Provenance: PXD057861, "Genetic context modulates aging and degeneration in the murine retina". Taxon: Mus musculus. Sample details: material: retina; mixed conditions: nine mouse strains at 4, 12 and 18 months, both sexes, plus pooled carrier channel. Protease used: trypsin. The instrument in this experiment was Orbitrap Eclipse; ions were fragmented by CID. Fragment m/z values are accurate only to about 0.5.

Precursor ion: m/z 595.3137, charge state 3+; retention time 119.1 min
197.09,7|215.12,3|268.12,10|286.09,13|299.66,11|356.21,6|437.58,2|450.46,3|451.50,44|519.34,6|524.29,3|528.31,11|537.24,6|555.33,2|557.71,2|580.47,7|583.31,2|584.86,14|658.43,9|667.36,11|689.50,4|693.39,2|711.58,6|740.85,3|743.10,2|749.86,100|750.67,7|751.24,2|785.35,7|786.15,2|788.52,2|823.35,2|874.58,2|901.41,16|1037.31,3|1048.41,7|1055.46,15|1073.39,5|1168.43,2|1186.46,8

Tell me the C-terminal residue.
Lysine, i.e. K.

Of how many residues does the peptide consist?
Length: 12 residues.

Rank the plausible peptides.
(+42.01)-ATAPYNYSYIFK(+304.21) (confidence 99%)

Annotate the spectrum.
197.09 b2-H2O | 215.12 b2 | 268.12 b3-H2O | 286.09 b3 | 299.66 y2^2 | 356.21 y3^2 | 451.50 y1 | 528.31 b5-H2O or b9-H2O^2 | 537.24 b9^2 | 580.47 y2-H2O | 584.86 b10-H2O^2 | 658.43 b11-H2O^2 | 667.36 b11^2 | 711.58 y3 | 740.85 y9-H2O^2 | 749.86 y9^2 | 785.35 y10^2 | 823.35 b7 | 874.58 y4 | 1055.46 b9-H2O | 1073.39 b9 | 1186.46 b10

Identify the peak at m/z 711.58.
m/z 711.58 is assigned as y3, that is, the last 3 residues (IFK), charge 1+.

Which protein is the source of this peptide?
Ras-related protein Rab-14 (Rab14, Q91V41), residues 2 to 13.